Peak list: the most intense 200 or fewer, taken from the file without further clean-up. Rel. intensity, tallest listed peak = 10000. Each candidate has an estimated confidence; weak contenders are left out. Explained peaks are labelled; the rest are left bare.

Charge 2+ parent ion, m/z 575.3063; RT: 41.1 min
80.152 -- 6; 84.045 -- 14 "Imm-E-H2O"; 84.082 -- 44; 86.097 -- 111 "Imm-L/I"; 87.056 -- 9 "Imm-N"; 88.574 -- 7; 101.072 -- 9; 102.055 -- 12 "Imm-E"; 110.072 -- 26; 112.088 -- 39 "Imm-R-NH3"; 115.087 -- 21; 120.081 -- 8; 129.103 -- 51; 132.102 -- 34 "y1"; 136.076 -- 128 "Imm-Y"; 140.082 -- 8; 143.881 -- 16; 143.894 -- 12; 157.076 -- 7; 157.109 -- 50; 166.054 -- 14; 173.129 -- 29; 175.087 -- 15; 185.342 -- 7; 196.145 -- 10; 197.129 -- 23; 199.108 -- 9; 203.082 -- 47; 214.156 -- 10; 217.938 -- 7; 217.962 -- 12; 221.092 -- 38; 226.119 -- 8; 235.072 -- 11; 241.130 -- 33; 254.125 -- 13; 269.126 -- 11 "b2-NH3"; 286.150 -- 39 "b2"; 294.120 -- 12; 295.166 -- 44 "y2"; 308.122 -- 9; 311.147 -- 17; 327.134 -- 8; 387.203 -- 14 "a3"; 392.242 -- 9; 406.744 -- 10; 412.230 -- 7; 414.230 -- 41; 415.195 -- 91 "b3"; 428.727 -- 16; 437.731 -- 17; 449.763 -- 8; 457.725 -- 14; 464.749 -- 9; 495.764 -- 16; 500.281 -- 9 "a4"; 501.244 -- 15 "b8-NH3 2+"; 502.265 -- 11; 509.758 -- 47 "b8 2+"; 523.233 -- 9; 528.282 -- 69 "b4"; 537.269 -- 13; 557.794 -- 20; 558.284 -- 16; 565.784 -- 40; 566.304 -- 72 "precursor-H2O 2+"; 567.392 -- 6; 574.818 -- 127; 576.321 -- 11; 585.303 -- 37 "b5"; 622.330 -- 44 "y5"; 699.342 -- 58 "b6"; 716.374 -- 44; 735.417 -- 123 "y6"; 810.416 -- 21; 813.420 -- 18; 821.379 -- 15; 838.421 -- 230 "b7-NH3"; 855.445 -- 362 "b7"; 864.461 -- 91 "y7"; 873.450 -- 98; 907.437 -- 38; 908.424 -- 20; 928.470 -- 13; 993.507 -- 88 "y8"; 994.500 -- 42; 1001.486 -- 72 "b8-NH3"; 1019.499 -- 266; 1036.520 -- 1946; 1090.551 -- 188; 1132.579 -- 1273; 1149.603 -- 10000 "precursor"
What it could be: {"REEIGNRYI": 0.90}
Mods: none
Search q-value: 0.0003
Protein: G-rich sequence factor 1 (GRSF1, Q12849)
Protein positions: 311-319
Organism: Homo sapiens
Residues the ladder does not order: none

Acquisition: Sample from Homo sapiens. The sample: extract: MHC class I immunoprecipitated peptides. Enzyme field: none; sample not digested. The mass spectrometer was orbitrap.